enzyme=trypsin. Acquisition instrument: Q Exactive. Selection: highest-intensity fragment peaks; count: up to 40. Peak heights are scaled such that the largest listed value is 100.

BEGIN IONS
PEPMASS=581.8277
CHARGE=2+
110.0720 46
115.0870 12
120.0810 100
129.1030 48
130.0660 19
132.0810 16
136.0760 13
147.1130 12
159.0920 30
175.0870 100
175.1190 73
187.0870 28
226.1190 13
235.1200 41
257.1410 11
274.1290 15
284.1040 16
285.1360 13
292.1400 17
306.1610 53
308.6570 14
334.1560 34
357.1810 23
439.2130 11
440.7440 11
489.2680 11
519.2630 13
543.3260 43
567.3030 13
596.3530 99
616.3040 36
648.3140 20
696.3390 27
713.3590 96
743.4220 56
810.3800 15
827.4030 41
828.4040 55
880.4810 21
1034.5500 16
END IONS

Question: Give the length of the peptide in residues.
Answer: The peptide has 10 residues.

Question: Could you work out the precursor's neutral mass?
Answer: Result 1161.641 Da; calc: (m/z − 1.00728) × 2.

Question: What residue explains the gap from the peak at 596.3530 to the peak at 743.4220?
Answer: Taking the difference yields 147.0690, in agreement with phenylalanine (F), residue mass 147.0684.

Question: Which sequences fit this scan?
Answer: KGPHFPNPLR
Confidence: near certain

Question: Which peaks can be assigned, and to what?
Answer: imm. H = 110.07; imm. F = 120.08; y(1)+ = 175.12; internal-GPH = 292.14; y(7)++ = 440.74; y(8)++ = 489.27; b(5)+ = 567.30; y(5)+ = 596.35; y(6)+ = 743.42; y(7)+ = 880.48; y(9)+ = 1034.55